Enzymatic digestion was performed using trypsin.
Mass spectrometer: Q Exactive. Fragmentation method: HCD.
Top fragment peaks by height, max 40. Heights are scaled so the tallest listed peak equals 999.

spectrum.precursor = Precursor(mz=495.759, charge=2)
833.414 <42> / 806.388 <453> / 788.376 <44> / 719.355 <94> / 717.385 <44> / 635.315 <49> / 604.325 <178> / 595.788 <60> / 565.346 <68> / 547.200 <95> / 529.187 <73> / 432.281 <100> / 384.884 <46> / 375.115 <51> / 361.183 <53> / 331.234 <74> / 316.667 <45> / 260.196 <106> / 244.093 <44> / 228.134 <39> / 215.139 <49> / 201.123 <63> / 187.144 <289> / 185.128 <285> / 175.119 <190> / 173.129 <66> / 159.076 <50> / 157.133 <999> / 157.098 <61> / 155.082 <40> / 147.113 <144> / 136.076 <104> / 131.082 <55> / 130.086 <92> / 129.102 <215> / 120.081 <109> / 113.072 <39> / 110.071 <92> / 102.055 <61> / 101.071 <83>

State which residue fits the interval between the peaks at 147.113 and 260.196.
The gap amounts to 113.083; the matching residue is leucine or isoleucine (L/I) at residue mass 113.084.

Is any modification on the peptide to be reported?
Nope.

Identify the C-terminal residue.
That is lysine (K).

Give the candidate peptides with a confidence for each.
ALSDGDTALK 99%

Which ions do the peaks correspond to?
y(1)-H2O (129.10) | y(1)-NH3 (130.09) | y(1) (147.11) | a(2) (157.13) | internal LS-CO (173.13) | b(2) (185.13) | internal LS (201.12) | y(2) (260.20) | y(3) (331.23) | internal SDGD (375.12) | y(4) (432.28) | y(6) (604.33) | y(7) (719.36) | y(8)-H2O (788.38) | y(8) (806.39)

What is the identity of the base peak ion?
The annotation at m/z 157.133 is a(2), which stands for the first 2 residues (AL), charge 1+, minus CO.

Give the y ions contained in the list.
y1, y2, y3, y4, y6, y7 and y8.